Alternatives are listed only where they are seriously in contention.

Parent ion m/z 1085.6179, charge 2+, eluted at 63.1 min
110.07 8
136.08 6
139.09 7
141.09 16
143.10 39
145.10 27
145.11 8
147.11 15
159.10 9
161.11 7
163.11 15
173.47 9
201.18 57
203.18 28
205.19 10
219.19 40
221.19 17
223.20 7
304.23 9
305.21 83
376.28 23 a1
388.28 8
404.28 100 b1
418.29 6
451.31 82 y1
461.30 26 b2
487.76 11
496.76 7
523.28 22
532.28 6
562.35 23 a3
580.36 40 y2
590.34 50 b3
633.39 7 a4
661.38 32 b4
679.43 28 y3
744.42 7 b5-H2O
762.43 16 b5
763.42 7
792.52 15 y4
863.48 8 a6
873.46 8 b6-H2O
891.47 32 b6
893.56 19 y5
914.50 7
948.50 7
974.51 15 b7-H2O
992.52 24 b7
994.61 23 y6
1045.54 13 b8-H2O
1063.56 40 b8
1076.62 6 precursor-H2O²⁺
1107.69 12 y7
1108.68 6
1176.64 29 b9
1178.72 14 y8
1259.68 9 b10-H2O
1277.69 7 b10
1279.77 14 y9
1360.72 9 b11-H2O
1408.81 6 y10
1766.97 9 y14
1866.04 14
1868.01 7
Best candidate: [iTRAQ8plex]-VGEATETALTTLVEK[iTRAQ8plex]
Chance of being right: 99%
Mods: an iTRAQ 8-plex tag on the N-terminus and an iTRAQ 8-plex tag on K15
Calculated monoisotopic mass: 2169.2354 Da
Mass error: -6.5 ppm
Explained intensity: 59%
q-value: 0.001
Measured neutral mass: 2169.221 Da

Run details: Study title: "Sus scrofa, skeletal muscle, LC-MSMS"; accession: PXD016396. The sample was prepared from Sus scrofa domesticus. Recorded for this sample: run type: fraction series; strain: Duroc x Landrace x Large White crossbred; material: longissimus dorsi skeletal muscle; multiplexed diets: control (1.31% lysine), lysine deficiency (0.83% lysine), lysine rescue, pooled reference; fraction: 12. Proteolytic enzyme: trypsin. Fragmentation: HCD; instrument: Orbitrap Fusion.